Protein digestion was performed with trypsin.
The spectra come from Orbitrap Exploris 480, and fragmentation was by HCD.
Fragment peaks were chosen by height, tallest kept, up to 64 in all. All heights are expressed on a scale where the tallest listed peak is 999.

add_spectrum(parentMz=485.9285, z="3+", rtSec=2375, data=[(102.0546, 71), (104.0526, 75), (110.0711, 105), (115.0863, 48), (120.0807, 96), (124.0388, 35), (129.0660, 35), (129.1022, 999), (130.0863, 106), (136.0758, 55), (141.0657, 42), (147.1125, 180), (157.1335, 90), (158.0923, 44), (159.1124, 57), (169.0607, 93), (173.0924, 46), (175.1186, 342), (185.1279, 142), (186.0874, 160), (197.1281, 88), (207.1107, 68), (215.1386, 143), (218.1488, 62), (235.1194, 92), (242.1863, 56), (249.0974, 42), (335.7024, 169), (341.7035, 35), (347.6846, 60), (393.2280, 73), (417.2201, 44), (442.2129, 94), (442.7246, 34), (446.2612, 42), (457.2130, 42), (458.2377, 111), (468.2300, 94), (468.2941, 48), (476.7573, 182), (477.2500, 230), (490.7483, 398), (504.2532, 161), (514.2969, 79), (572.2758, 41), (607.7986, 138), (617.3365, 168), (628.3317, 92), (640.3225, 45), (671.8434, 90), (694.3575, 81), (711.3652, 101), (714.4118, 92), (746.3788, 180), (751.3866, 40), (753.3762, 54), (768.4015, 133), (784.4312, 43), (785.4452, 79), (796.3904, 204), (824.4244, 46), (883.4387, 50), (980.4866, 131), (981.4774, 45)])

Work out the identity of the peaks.
175.1186 → y1
417.2201 → y4
504.2532 → y5
617.3365 → y6
746.3788 → y7
883.4387 → y8
980.4866 → y9
490.7483 → y9^2
572.2758 → y10^2
607.7986 → y11^2
671.8434 → y12^2
242.1863 → b2
158.0923 → y1-NH3
102.0546 → E immonium
110.0711 → H immonium
136.0758 → Y immonium

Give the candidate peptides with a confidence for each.
LKAYPHELSGGQR (very high, 99%)

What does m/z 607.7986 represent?
The signal at m/z 607.7986 corresponds to y11^2, namely the last 11 residues (AYPHELSGGQR), charge 2+.

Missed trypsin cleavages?
Count: 1. Location: after K2.

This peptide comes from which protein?
ATP-binding component of ABC transporter (RL0188, Q1MMX5, Rhizobium johnstonii), residues 153 to 165; it is shared, with other genes numbering 17.

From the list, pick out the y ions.
y1, y4, y5, y6, y7, y8, y9, y10, y11 and y12.